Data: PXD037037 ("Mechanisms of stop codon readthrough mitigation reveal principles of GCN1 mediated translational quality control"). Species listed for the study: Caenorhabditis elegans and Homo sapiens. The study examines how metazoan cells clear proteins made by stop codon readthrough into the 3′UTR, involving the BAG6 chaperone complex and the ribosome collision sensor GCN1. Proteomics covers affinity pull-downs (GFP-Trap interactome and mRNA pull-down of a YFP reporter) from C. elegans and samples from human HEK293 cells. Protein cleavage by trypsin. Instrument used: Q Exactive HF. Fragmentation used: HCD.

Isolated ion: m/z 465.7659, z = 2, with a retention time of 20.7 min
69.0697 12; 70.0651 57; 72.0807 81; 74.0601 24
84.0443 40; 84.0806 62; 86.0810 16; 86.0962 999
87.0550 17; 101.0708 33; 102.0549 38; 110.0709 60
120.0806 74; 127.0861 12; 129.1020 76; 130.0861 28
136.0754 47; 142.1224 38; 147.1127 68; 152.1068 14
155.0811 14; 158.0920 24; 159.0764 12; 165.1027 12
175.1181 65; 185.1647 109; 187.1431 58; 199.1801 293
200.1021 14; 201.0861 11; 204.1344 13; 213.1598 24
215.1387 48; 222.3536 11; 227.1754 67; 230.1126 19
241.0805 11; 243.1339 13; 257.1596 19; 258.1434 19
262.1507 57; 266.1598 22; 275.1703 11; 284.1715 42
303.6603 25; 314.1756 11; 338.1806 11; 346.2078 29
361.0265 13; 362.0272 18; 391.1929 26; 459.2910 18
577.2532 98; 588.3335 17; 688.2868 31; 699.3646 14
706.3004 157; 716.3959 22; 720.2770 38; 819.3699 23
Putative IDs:
  LTQELAQK, 0.99
PTMs: none; Formula: C40H71N11O14; Theoretical neutral mass: 929.5182 Da; Share of listed intensity explained: 49%; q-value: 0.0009; Order taken from the database: L1-T2
Explained peaks: 74.0601 immonium T; 84.0443 immonium E-H2O; 84.0806 immonium K-NH3; 86.0962 immonium L/I; 101.0708 immonium Q; 102.0549 immonium E; 129.1020 y1-H2O; 130.0861 y1-NH3; 147.1127 y1; 187.1431 a2; 215.1387 b2; 257.1596 y2-H2O; 258.1434 y2-NH3; 275.1703 y2; 346.2078 y3; 459.2910 y4; 588.3335 y5; 699.3646 y6-NH3; 716.3959 y6